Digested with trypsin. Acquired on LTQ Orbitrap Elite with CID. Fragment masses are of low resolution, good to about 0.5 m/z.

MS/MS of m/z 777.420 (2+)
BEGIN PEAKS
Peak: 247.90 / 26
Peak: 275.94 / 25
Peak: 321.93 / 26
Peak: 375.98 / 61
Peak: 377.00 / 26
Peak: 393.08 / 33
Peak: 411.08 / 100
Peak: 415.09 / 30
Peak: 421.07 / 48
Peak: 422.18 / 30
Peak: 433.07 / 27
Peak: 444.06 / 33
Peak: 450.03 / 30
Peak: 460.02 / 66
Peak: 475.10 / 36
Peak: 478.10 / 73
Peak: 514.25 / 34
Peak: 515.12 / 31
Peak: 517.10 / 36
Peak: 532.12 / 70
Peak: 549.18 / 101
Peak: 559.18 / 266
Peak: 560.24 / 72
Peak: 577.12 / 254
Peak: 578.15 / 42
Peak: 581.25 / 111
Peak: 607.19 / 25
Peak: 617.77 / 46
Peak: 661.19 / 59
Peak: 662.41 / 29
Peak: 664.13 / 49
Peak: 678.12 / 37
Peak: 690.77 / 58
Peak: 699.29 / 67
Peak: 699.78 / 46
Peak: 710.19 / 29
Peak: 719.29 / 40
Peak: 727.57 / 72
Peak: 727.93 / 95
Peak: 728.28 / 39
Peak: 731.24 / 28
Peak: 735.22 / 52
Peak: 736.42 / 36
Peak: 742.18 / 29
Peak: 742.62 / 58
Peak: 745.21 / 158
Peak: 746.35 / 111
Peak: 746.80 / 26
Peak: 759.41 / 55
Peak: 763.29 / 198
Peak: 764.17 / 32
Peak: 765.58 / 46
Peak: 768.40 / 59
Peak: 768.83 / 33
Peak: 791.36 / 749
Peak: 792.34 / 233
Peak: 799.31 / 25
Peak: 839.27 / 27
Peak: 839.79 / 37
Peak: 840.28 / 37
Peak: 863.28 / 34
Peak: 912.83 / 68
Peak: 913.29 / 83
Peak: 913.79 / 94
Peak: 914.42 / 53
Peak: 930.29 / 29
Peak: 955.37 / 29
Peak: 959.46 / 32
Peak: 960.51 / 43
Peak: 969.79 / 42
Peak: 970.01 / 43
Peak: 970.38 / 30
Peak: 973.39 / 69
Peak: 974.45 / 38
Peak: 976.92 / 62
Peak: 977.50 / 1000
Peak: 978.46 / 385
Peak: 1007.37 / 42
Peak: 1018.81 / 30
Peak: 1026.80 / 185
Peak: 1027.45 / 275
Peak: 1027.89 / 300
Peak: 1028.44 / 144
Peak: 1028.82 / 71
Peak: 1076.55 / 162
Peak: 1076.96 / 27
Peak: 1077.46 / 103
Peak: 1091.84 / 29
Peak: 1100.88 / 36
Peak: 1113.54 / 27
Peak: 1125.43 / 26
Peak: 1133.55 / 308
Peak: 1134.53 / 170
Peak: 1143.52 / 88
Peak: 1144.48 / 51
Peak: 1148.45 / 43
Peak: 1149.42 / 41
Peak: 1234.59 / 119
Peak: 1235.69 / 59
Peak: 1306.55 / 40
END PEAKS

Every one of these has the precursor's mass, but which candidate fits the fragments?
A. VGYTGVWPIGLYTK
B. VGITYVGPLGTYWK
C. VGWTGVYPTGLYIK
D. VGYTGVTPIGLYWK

Option A, VGYTGVWPIGLYTK. Matched b and y ions by option: 18 for A, 4 for B, 7 for C and 11 for D.

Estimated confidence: 99%
Explained peaks: 411.08 -> y(3); 581.25 -> y(5); 791.36 -> y(7); 977.50 -> y(8); 1076.55 -> y(9); 1133.55 -> y(10); 1234.59 -> y(11); 727.93 -> y(13)++; 421.07 -> b(4); 478.10 -> b(5); 577.12 -> b(6); 763.29 -> b(7); 973.39 -> b(9); 1143.52 -> b(11); 1306.55 -> b(12); 959.46 -> y(8)-H2O; 559.18 -> b(6)-H2O; 745.21 -> b(7)-H2O; 955.37 -> b(9)-H2O; 1125.43 -> b(11)-H2O; 549.18 -> a(6); 560.24 -> b(6)-H2O isotope; 578.15 -> b(6) isotope; 764.17 -> b(7) isotope; 792.34 -> y(7) isotope; 974.45 -> b(9) isotope; 978.46 -> y(8) isotope; 1134.53 -> y(10) isotope; 1144.48 -> b(11) isotope; 1235.69 -> y(11) isotope